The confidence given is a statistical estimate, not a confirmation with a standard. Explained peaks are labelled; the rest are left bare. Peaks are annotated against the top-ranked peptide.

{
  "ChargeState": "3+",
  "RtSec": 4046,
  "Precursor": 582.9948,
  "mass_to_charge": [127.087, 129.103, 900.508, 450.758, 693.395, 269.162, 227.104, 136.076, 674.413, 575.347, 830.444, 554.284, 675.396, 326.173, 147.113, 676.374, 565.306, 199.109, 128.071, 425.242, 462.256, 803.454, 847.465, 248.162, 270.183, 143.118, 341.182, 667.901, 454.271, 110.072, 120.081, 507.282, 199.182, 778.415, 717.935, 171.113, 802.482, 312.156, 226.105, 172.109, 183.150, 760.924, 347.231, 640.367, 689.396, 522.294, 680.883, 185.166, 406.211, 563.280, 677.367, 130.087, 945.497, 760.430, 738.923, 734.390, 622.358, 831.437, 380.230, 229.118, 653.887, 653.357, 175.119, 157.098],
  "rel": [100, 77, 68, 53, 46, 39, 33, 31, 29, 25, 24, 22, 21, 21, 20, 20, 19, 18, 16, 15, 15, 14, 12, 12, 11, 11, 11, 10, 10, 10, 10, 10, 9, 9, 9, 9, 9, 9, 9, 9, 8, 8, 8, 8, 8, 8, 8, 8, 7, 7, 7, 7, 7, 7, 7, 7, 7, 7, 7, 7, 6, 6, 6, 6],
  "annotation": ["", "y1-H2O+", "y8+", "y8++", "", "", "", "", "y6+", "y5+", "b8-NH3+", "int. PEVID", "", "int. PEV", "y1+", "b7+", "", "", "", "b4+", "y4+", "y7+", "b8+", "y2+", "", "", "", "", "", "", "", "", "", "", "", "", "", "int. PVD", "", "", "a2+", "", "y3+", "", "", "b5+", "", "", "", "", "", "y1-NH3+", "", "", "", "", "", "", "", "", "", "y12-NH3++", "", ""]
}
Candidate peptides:
* IPVDPPGK(+43.01)PEVIDVTK [90%]
Monoisotopic mass: 1745.9564 Da; Share of listed intensity explained: 44%; Cleavages seen: 11 of 15; Protein: Titin (TTN, A0ABM5EUM0); Taxon: Pogona vitticeps; Measured neutral mass: 1745.963 Da; Order not fixed by the main ion series: I1-D4, P6-G7

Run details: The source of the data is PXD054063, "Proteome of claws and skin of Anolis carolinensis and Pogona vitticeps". The study's record names Anolis carolinensis and Pogona vitticeps. Experimental condition: material: back skin. Protein digestion was performed with trypsin. Fragmentation by HCD; spectra measured on Orbitrap Exploris 480.